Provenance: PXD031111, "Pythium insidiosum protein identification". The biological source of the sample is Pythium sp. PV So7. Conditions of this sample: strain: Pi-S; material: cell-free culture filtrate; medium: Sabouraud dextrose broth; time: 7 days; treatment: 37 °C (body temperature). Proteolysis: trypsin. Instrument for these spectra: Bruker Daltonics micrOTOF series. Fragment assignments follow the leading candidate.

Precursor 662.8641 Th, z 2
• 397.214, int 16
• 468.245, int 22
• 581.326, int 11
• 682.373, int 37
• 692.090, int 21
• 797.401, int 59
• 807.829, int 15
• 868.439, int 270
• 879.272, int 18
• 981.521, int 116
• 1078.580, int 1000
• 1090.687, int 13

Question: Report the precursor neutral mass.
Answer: Take the m/z, subtract 1.00728, multiply what remains by 2, and you get 1323.714 Da.

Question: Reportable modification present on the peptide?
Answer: No modification to report.

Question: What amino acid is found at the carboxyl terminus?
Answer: K, lysine.

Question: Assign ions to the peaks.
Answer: y4 (468.245); y5 (581.326); y6 (682.373); y7 (797.401); y8 (868.439); y9 (981.521); y10 (1078.580)

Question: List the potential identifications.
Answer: {"FVPLADTISSFK": "confident"}

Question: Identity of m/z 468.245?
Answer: mz=468.245; ion=y4; description=the last 4 residues (SSFK), charge 1+

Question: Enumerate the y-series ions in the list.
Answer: y4, y5, y6, y7, y8, y9 and y10.

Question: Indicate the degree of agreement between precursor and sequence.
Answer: The error is +4.7 ppm, given a calculated m/z of 662.8610.

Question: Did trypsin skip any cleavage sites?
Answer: There are none.